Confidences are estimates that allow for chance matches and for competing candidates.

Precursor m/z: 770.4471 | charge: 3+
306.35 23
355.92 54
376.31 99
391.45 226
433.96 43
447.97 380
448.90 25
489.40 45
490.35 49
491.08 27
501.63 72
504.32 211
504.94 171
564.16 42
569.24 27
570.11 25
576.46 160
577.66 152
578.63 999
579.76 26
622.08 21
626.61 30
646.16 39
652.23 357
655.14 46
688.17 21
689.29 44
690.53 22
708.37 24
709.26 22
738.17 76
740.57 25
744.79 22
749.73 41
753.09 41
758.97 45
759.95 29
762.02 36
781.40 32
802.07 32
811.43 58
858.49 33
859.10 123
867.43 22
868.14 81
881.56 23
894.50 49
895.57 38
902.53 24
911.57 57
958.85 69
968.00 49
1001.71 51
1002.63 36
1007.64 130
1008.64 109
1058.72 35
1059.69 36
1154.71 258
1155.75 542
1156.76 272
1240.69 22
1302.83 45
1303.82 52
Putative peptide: [+229.1629]-DHEVALIFPGPQSISIK[+229.1629]
Confidence in the match: 99%
Competing matches: none close
Modifications: a TMT 6/10/11-plex tag on the N-terminus and a TMT 6/10/11-plex tag on K17
Chemical formula: C101[13C]8H175N23[15N]2O29
Calculated monoisotopic mass: 2308.3197 Da
Mass error: -0.1 ppm
Cleavages seen: 9 of 16
Protein match: tRNA-uridine aminocarboxypropyltransferase 1 (DTWD1, Q8N5C7)
Protein positions: 134-150
Organism: Homo sapiens
Order not fixed by the main ion series: D1-A5, P11-I14
Ions assigned: 376.31 y1, 391.45 b5²⁺, 447.97 b6²⁺, 489.40 y2, 504.32 b7²⁺, 576.46 y3, 578.63 y9²⁺, 652.23 y10²⁺, 781.40 b5, 894.50 b6, 1001.71 y7, 1002.63 y7 iso1, 1007.64 b7, 1058.72 y8, 1154.71 b8, 1155.75 y9, 1156.76 y9 iso1, 1302.83 y10

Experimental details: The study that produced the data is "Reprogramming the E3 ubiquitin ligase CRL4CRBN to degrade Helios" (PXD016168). Taxon: Homo sapiens. Sample conditions: run type: fraction series; strain: Jurkat; material: cells; health: T-cell acute lymphoblastic leukemia cell line; time: 4 hours; tmt channels: vehicle (DMSO) x3, ALV1 1 µM, ALV2 1 µM; fraction: 23. The sample was digested using trypsin. Spectra were acquired by CID fragmentation; the instrument was Orbitrap Fusion Lumos. Low-resolution MS/MS; allow 0.5 m/z on fragment masses.